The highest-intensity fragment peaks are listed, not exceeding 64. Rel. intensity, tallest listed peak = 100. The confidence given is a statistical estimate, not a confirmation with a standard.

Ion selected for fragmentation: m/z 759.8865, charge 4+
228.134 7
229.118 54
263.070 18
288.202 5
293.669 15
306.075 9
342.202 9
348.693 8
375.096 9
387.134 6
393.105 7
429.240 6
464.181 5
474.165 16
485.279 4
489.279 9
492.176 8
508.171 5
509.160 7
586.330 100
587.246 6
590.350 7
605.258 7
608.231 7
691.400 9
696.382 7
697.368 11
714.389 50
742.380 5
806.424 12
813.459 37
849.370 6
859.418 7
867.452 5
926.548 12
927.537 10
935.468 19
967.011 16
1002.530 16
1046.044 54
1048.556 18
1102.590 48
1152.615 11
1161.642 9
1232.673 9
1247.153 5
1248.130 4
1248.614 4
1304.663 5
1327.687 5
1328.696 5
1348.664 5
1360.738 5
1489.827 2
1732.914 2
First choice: DLLSDCSVISASLEDKQALLEDTSEKVK
Conf.: 0.99
Molecular formula: C128H218N32O50S
Monoisotopic mass: 3035.5220 Da
Matched intensity: 43%
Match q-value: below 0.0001
Protein match: Kinesin-like protein KIF20A (Kif20a, P97329)
Residues: 38-65
Neutral mass: 3035.517 Da
Ion assignments: y5 = 590.350; y6 = 691.400; y7 = 806.424; y8 = 935.468; y9 = 1048.556; y10 = 1161.642; y11 = 1232.673; y12 = 1360.738; y15 = 1732.914; y17^2 = 967.011; y18^2 = 1002.530; y19^2 = 1046.044; y20^2 = 1102.590; y23^2 = 1247.153; b2 = 229.118; b3 = 342.202; b4 = 429.240; b13 = 1304.663; internal SDC = 306.075; internal SDCS = 393.105

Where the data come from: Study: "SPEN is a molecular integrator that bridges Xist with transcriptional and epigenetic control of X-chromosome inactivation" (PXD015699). The sample was obtained from Mus musculus. The proteins underwent trypsin digestion. Tandem mass spectra were obtained on Q Exactive HF-X by means of HCD fragmentation.